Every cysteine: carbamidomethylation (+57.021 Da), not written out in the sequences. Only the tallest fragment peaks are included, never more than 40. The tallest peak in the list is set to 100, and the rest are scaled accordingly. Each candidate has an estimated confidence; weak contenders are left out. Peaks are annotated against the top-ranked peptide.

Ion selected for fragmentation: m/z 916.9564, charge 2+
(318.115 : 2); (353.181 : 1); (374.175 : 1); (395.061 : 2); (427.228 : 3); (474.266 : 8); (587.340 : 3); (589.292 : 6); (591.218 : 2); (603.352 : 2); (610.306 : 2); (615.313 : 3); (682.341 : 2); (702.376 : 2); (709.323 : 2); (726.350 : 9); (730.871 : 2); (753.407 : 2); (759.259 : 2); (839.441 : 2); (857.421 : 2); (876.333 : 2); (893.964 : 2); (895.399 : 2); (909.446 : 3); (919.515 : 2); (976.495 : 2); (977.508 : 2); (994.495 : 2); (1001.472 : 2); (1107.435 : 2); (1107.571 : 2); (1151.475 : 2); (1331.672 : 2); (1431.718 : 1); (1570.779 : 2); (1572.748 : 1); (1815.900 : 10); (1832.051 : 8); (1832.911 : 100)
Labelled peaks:
474.266,y(4)
589.292,y(5)
726.350,y(6)
839.441,y(7)
976.495,y(8)
1331.672,y(11)
730.871,y(12)^2
615.313,b(5)
857.421,b(7)
994.495,b(8)
1107.571,b(9)
709.323,y(6)-NH3
1570.779,y(13)-H2O
1832.911,precursor
Possible sequences:
* MIQELQNHIHDEGLR (0.99)
Mods: none
Formula: C77H125N25O25S
Calculated monoisotopic mass: 1831.8999 Da
Error: -0.9 ppm
Matched intensity: 69%
Protein: Cullin-2 (CUL2, Q13617)
Residues: 311-325
Residues whose order the peaks leave open: M1-Q3, Q6-N7, E12-R15

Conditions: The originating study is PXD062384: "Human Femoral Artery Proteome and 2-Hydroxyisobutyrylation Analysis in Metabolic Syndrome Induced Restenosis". Species: Homo sapiens. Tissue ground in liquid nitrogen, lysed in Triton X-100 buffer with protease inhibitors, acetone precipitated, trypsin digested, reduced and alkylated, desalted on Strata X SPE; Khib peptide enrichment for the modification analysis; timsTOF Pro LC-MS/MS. The proteins were cleaved with trypsin. Instrument | timsTOF Pro. Fragment m/z values are singly charged equivalents where a charge could be assigned, and as recorded otherwise.